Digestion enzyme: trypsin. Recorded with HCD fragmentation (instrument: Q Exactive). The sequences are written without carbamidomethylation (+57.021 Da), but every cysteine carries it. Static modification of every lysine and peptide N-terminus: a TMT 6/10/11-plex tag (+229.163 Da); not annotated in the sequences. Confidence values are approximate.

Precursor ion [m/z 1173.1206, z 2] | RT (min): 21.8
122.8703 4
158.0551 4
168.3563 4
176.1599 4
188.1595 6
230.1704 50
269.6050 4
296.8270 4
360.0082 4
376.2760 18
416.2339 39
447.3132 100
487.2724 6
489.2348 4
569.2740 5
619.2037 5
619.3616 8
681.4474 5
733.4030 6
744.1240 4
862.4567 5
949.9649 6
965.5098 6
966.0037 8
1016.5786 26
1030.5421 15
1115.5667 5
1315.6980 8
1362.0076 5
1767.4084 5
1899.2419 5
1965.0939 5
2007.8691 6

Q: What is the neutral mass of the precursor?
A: The neutral mass is 2344.227 Da, from (m/z − 1.00728) × 2.

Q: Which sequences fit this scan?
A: ADAGKDANNPAENGDAK [0.99]

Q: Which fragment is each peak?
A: 230.1704 = intact tag, 376.2760 = y_1, 416.2339 = b_2, 447.3132 = y_2, 487.2724 = b_3, 619.3616 = y_4, 733.4030 = y_5, 862.4567 = y_6, 949.9649 = b_15 2+, 965.5098 = y_15 2+, 966.0037 = y_15 2+ isotope, 1016.5786 = b_6, 1030.5421 = y_8, 1315.6980 = b_9

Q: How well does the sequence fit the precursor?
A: The error is +1.7 ppm, given a calculated m/z of 1173.1187.